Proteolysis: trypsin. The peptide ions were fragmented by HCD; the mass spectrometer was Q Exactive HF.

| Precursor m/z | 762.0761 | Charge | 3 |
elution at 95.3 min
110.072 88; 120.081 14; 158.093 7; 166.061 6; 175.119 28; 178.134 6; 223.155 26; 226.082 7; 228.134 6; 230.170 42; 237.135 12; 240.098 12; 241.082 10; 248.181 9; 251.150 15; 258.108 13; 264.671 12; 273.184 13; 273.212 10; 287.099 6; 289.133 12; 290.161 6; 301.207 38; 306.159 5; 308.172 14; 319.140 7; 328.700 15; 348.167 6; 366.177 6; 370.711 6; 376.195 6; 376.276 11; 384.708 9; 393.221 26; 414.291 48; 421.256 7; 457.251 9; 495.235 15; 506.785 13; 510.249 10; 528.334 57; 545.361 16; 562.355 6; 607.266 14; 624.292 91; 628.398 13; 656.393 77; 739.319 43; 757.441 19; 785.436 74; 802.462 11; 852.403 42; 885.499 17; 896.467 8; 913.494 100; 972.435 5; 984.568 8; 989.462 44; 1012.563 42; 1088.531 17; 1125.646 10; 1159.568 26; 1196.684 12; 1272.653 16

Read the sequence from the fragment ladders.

The precursor sits at m/z 762.0761 with charge 3+, so the neutral mass is 2283.206 Da.

y series read C-terminus first; origin at water plus a proton (19.018):
y1 175.119: +156.101 = R
y2 306.159: +131.040 = M
y4 510.249: +204.090 = possibly F + G (order not shown)
y5 624.292: +114.043 = N
y6 739.319: +115.027 = D
y7 852.403: +113.084 = L/I
y8 989.462: +137.059 = H
y9 1088.531: +99.069 = V
y10 1159.568: +71.037 = A
y11 1272.653: +113.085 = L/I
Gap from the last y ion to MH+: 1011.56 = a stretch that the mass alone does not identify

Stepping through the b ions from the N-terminus, beginning from a proton (1.007):
b1 301.207: +300.200 = A with the terminal +229.16
b2 414.291: +113.084 = L/I
b3 528.334: +114.043 = N
b4 656.393: +128.059 = Q
b5 785.436: +129.043 = E
b6 913.494: +128.058 = Q
b7 1012.563: +99.069 = V
b8 1125.646: +113.083 = L/I
b9 1196.684: +71.038 = A

The steps fix [+229.1629]-ALNQEQVLAVHLDN{204.090}MR, where a mass stands for residues that they leave open. Mass does not tell L from I, so L stands for either.

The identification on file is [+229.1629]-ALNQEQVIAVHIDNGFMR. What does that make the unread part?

GF weighs 204.090, for the gap of 204.090.
Total: 2283.200 Da calculated, 2283.206 Da from the precursor.

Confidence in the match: near certain
Annotated peaks: y1 = 175.119 | y2 = 306.159 | y4 = 510.249 | y5 = 624.292 | y6 = 739.319 | y7 = 852.403 | y8 = 989.462 | y8 2+ = 495.235 | y9 = 1088.531 | y10 = 1159.568 | y11 = 1272.653 | b1 = 301.207 | b2 = 414.291 | b3 = 528.334 | b4 = 656.393 | b5 = 785.436 | b6 = 913.494 | b7 = 1012.563 | b8 = 1125.646 | b9 = 1196.684 | y1-NH3 = 158.093 | y2-NH3 = 289.133 | y5-NH3 = 607.266 | y8-NH3 = 972.435 | b6-NH3 = 896.467 | a1 = 273.212 | a4 = 628.398 | a5 = 757.441 | a6 = 885.499 | a7 = 984.568 | internal-HI-CO = 223.155 | internal-LN = 228.134 | internal-VH = 237.135 | internal-QE-H2O = 240.098 | internal-HI = 251.150 | internal-QE = 258.108 | internal-DNG = 287.099 | internal-AVH = 308.172 | internal-NGF = 319.140 | internal-HID = 366.177 | internal-IAVH = 421.256 | imm H = 110.072 | imm F = 120.081 | tag ion = 230.170